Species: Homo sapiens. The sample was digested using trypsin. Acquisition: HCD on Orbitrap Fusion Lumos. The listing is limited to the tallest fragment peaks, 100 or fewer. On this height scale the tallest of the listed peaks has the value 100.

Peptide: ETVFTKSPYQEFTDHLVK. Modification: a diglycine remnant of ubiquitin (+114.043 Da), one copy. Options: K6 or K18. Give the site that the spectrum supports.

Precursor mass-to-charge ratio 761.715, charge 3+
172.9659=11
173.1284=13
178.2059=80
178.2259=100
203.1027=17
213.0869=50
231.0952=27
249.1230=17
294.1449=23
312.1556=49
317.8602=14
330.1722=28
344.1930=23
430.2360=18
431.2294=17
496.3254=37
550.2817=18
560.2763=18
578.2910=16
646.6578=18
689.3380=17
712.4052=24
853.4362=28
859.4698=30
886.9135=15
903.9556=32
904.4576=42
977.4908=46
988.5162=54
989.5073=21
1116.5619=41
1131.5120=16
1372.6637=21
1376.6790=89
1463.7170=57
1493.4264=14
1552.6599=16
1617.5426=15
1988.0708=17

site: K6 | peptide: ETVFTK[GG]SPYQEFTDHLVK. The signal assigned to y8 at 988.5162, y11 at 1376.6790 and y12 at 1463.7170 is compatible with K6 and not with K18.

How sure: high
Peak assignments:
y4: 496.3254
y6: 712.4052
y7: 859.4698
y7++: 430.2360
y8: 988.5162
y9: 1116.5619
y11: 1376.6790
y12: 1463.7170
y13++: 853.4362
y14++: 903.9556
y15++: 977.4908
b2: 231.0952
b3: 330.1722
b5: 578.2910
y9-NH3++: 550.2817
b2-H2O: 213.0869
b3-H2O: 312.1556
b5-H2O: 560.2763
a2: 203.1027
int(FT): 249.1230
int(TK[GG]): 344.1930
int(TK[GG]S): 431.2294
y14++ isotope: 904.4576